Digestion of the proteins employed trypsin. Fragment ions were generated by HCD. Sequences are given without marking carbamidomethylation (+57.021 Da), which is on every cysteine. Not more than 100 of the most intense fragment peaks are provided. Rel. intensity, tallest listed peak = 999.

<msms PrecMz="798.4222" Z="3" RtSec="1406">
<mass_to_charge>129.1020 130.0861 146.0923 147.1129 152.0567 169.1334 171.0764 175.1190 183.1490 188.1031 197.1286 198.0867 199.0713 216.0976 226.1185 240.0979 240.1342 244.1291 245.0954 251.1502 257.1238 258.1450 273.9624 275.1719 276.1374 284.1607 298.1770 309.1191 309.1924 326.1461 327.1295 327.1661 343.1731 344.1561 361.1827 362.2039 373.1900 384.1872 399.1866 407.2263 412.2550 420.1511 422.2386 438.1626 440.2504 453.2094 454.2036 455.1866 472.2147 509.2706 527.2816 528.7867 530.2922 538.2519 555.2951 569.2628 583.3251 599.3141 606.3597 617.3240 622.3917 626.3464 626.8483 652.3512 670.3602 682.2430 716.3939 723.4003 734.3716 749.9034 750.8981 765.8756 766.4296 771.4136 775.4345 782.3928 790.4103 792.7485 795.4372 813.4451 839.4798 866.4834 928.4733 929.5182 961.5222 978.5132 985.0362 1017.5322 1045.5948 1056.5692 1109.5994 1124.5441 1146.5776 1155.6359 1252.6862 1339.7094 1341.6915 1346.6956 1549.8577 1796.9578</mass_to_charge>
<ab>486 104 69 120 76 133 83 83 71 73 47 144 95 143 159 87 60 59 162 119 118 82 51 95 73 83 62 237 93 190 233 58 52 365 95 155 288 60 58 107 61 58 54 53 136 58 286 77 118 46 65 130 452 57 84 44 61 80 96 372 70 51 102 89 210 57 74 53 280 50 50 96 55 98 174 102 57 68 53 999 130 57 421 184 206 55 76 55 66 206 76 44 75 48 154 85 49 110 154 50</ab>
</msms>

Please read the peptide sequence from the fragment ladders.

Taking the precursor at m/z 798.4222 with its charge of 3+, we get a neutral mass of 2392.245 Da.

y ladder, read from the C-terminal end, beginning with water plus a proton (19.018):
y1 147.1129: +128.0951 = K
y2 275.1719: +128.0590 = Q
y3 362.2039: +87.0320 = S
y5 530.2922: +168.0883 = a gap that could be A + P
y6 617.3240: +87.0318 = S
y7 716.3939: +99.0699 = V
y8 813.4451: +97.0512 = P
y9 928.4733: +115.0282 = D
y10 1056.5692: +128.0959 = K
y11 1155.6359: +99.0667 = V
y12 1252.6862: +97.0503 = P
y13 1339.7094: +87.0232 = S
y15 1549.8577: +210.1483 = a gap that could be L/I + P
Last y ion to whole peptide (MH+): 843.39 = a stretch of undetermined residues

We read the b series from the N-terminus, starting from a proton (1.007):
b2 216.0976: +215.0903 = a gap that could be N + T, or Q + S
b3 344.1561: +128.0585 = Q
b4 472.2147: +128.0586 = Q
b5 569.2628: +97.0481 = P

From b 569.2628, y 1549.8577 and the neutral mass: 275.14 = a gap that could be F + Q, or K + M(+15.99)

Sequence with mass gaps: (215.0903 Da)QQP(275.14 Da)(210.1483 Da)SPVKDPVS(168.0883 Da)SQK.

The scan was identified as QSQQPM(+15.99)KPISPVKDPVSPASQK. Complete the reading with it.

The gap of 215.0903 is QS, calculated 215.091.
The gap of 275.14 is M(+15.99)K, calculated 275.130.
The gap of 210.1483 is PI, calculated 210.137.
The gap of 168.0883 is PA, calculated 168.090.
Total: 2392.242 Da calculated, 2392.245 Da from the precursor.

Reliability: very strong
Annotated peaks:
| m/z | ion |
|---|---|
| 147.1129 | y1 |
| 275.1719 | y2 |
| 362.2039 | y3 |
| 530.2922 | y5 |
| 617.3240 | y6 |
| 716.3939 | y7 |
| 813.4451 | y8 |
| 407.2263 | y8++ |
| 928.4733 | y9 |
| 1056.5692 | y10 |
| 528.7867 | y10++ |
| 1155.6359 | y11 |
| 1252.6862 | y12 |
| 626.8483 | y12++ |
| 1339.7094 | y13 |
| 670.3602 | y13++ |
| 1549.8577 | y15 |
| 775.4345 | y15++ |
| 839.4798 | y16++ |
| 961.5222 | y18++ |
| 216.0976 | b2 |
| 344.1561 | b3 |
| 472.2147 | b4 |
| 569.2628 | b5 |
| 129.1020 | y1-H2O |
| 130.0861 | y1-NH3 |
| 258.1450 | y2-NH3 |
| 599.3141 | y6-H2O |
| 795.4372 | y8-H2O |
| 766.4296 | y15-H2O++ |
| 929.5182 | y18-CH4SO++ |
| 198.0867 | b2-H2O |
| 199.0713 | b2-NH3 |
| 326.1461 | b3-H2O |
| 327.1295 | b3-NH3 |
| 454.2036 | b4-H2O |
| 455.1866 | b4-NH3 |
| 1124.5441 | b10-NH3 |
| 782.3928 | b14-NH3++ |
| 188.1031 | a2 |
| 792.7485 | parent-NH3+++ |
| 169.1334 | PV-CO internal |
| 197.1286 | PV internal |
| 226.1185 | QP internal |
| 244.1291 | KD internal |
| 245.0954 | PM(+15.99) internal |
| 257.1238 | QQ internal |
| 276.1374 | M(+15.99)K internal |
| 284.1607 | SPV internal |
| 298.1770 | PIS internal |
| 373.1900 | PM(+15.99)K internal |
| 384.1872 | PASQ internal |
| 399.1866 | DPVS internal |
| 412.2550 | SPVK internal |
| 440.2504 | PVKD internal |
| 583.3251 | PM(+15.99)KPI internal |
| 622.3917 | PISPVK internal |